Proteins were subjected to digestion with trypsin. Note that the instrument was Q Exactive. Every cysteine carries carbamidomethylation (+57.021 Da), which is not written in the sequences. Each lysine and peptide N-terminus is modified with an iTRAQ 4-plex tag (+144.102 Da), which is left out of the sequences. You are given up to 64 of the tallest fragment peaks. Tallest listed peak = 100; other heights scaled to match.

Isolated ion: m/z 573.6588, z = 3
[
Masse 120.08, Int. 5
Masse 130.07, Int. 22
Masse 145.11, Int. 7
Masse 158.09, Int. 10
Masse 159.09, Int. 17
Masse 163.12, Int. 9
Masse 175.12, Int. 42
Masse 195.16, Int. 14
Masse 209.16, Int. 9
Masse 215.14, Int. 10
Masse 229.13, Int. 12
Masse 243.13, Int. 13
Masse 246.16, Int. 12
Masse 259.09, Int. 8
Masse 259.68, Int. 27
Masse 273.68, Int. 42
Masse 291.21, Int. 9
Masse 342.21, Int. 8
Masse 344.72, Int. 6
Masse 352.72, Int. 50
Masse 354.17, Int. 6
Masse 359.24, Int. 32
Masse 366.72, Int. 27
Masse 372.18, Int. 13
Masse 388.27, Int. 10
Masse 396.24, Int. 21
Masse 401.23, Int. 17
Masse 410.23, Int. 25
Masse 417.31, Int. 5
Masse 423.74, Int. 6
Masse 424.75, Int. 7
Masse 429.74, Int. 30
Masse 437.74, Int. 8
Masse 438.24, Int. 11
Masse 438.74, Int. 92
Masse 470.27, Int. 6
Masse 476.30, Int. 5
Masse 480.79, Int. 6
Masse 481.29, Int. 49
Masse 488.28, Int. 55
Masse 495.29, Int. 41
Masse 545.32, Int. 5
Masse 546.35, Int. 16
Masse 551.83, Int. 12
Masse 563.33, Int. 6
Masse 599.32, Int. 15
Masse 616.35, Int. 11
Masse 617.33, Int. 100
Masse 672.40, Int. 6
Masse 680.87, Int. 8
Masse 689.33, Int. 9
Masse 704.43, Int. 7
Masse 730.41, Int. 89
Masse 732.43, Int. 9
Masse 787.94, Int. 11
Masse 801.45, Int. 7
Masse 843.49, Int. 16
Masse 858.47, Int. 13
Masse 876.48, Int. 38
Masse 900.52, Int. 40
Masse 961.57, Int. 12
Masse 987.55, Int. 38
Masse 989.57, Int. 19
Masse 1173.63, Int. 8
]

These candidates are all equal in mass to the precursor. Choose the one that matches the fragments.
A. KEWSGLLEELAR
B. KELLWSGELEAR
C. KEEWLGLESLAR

KEWSGLLEELAR, labeled A. Matched fragment ions of the b and y series: 24 for A, 11 for B and 9 for C.

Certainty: almost certain
Fragment assignments: 175.12 -> y1, 246.16 -> y2, 359.24 -> y3, 488.28 -> y4, 617.33 -> y5, 730.41 -> y6, 843.49 -> y7, 900.52 -> y8, 987.55 -> y9, 1173.63 -> y10, 417.31 -> b1, 209.16 -> b1++, 546.35 -> b2, 273.68 -> b2++, 732.43 -> b3, 366.72 -> b3++, 410.23 -> b4++, 876.48 -> b5, 438.74 -> b5++, 989.57 -> b6, 495.29 -> b6++, 551.83 -> b7++, 616.35 -> b8++, 680.87 -> b9++, 158.09 -> y1-NH3, 229.13 -> y2-NH3, 342.21 -> y3-NH3, 470.27 -> y4-H2O, 599.32 -> y5-H2O, 801.45 -> b4-H2O, 401.23 -> b4-H2O++, 858.47 -> b5-H2O, 429.74 -> b5-H2O++, 704.43 -> a3, 961.57 -> a6, 215.14 -> internal-LE-CO, 243.13 -> internal-LE, 259.09 -> internal-EE, 354.17 -> internal-LEE-H2O, 372.18 -> internal-LEE, 159.09 -> imm W, 145.11 -> tag ion